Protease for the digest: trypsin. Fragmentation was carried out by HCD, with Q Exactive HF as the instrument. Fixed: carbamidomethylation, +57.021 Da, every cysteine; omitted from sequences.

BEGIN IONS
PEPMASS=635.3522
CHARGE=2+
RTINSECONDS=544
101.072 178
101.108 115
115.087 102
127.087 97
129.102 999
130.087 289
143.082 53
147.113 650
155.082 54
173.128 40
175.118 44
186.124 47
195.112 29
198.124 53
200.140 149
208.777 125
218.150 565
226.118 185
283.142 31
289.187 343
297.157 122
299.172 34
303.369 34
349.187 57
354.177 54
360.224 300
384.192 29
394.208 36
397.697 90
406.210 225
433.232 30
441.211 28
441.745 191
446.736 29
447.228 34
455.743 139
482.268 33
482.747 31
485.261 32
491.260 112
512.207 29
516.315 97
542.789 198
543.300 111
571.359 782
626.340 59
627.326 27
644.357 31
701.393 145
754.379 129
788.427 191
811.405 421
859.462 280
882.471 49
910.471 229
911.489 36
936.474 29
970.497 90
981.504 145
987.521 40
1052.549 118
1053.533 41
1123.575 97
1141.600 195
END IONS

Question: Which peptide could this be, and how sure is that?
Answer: KGPQASGQGVAAAK [confident, 99%]

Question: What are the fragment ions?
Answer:
129.102: y1-H2O
147.113: y1
218.150: y2
811.405: b9
289.187: y3
360.224: y4
130.087: y1-NH3
859.462: y10
910.471: b10
406.210: b9^2
542.789: y12^2
1141.600: y13
788.427: y9
226.118: internal PQ
101.072: Q immonium
200.140: y2-H2O
701.393: y8
981.504: b11
455.743: b10^2
754.379: b8
297.157: internal PQA
1052.549: b12
101.108: a1
491.260: b11^2
115.087: internal AA-CO
127.087: internal GP-CO
516.315: y6
1123.575: b13
397.697: b9-NH3^2
970.497: y11-NH3
626.340: precursor-H2O^2
354.177: internal GPQA
155.082: internal GP
143.082: internal AA
198.124: internal PQ-CO
186.124: b2
987.521: y11
394.208: b4-NH3
447.228: b10-NH3^2
299.172: internal GVAA
482.268: b5
485.261: y11-H2O^2
482.747: b11-NH3^2
283.142: internal GPQ
446.736: b10-H2O^2
441.211: internal PQASG

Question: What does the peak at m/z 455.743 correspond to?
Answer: Ion b10^2 is the peak at m/z 455.743: the first 10 residues (KGPQASGQGV), charge 2+.

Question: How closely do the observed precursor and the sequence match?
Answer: Error in ppm: +4.8 (calculated m/z 635.3491).

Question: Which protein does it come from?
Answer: C2 domain-containing protein (CC2D1B, A0ABI7YW08), residues 9 to 22.